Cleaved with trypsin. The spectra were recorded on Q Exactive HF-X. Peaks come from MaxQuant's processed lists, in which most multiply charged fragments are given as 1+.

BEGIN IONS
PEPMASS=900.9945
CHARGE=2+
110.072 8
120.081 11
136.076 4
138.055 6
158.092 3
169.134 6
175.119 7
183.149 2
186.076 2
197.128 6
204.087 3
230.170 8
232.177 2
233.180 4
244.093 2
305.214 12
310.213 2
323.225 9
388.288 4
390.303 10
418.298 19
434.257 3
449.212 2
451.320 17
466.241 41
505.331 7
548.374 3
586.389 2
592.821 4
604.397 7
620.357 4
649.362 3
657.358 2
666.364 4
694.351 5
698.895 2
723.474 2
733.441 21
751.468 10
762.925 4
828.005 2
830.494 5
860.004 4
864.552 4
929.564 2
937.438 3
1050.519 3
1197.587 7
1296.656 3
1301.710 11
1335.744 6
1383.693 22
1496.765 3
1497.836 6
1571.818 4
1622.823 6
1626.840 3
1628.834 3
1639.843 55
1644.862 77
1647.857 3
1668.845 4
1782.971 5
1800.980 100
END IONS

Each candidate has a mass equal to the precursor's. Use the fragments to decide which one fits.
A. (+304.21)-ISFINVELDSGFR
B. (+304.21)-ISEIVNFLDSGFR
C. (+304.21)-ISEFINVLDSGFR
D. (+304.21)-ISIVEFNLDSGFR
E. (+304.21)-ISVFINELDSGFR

Candidate E. Matched b and y ions stand at 9 for A, 9 for B, 9 for C, 9 for D and 14 for E.

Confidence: near certain, 99%
Fragment assignments:
mz,ion
120.081,Imm-F
158.092,y1-17
175.119,y1
305.214,tag ion
390.303,a1
418.298,b1
449.212,y4-17
466.241,y4
505.331,b2
586.389,b3-18
604.397,b3
694.351,y6
723.474,a4
751.468,b4
864.552,b5
937.438,y8
1050.519,y9
1197.587,y10
1296.656,y11
1335.744,b9
1383.693,y12
1800.980,precursor